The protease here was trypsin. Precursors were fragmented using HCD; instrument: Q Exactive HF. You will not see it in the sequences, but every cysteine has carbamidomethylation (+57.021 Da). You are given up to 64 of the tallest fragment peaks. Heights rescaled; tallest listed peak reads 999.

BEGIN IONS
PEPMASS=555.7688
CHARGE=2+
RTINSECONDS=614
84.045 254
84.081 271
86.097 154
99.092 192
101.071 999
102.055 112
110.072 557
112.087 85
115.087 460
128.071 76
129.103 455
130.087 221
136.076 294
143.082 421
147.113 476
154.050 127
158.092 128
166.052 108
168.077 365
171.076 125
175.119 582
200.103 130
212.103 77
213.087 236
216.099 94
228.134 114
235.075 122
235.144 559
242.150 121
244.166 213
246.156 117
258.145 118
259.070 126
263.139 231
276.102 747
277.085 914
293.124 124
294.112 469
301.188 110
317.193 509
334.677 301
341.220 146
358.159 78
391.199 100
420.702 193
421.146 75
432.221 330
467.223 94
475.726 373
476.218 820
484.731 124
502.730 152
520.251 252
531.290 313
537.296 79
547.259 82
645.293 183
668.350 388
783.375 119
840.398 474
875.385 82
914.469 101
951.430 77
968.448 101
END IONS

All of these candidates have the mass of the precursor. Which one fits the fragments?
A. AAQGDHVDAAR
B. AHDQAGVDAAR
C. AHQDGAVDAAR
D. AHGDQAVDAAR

Pick A, AAQGDHVDAAR. b and y ions matched: 14 for A, 6 for B, 6 for C and 6 for D.

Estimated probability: 99%
Annotated peaks: 175.12 y1, 246.16 y2, 317.19 y3, 432.22 y4, 531.29 y5, 668.35 y6, 334.68 y6^2+, 783.38 y7, 840.40 y8, 420.70 y8^2+, 968.45 y9, 484.73 y9^2+, 520.25 y10^2+, 143.08 b2, 158.09 y1-NH3, 951.43 y9-NH3, 475.73 y9-H2O^2+, 476.22 y9-NH3^2+, 115.09 a2, 547.26 precursor-NH3^2+, 200.10 internal AQ, 84.05 imm Q-NH3, 101.07 imm Q, 110.07 imm H, 112.09 imm R-NH3